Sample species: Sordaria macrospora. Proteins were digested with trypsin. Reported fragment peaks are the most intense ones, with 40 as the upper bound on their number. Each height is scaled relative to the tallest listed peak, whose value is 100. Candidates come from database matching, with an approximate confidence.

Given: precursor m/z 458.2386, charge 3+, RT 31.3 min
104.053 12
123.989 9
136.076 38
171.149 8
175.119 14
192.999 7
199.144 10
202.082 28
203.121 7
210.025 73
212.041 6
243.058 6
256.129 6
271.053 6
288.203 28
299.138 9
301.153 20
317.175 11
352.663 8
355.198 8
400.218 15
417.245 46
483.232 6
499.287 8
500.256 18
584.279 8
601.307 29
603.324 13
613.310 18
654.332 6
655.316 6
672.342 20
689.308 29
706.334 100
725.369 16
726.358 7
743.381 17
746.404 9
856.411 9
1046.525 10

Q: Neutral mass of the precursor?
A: The expression (m/z − 1.00728) × 3 evaluates to 1371.694 Da.

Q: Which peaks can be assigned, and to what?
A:
ion	m/z
y4	500.26
y5	601.31
y6	672.34
y7	743.38
b2	202.08
b3	301.15
b4	400.22
b5	499.29
y4-NH3	483.23
y5-NH3	584.28
y6-H2O	654.33
y6-NH3	655.32
y7-H2O	725.37
y7-NH3	726.36
M immonium	104.05

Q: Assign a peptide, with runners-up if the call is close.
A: SNVVVMAATNRPN
Assignment confidence: firm

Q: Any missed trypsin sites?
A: The peptide contains none.

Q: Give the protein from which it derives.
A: CDC48 protein (SMACR_00109, A0A8S8ZNS3), residues 359 to 371.

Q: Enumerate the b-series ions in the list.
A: b2, b3, b4 and b5.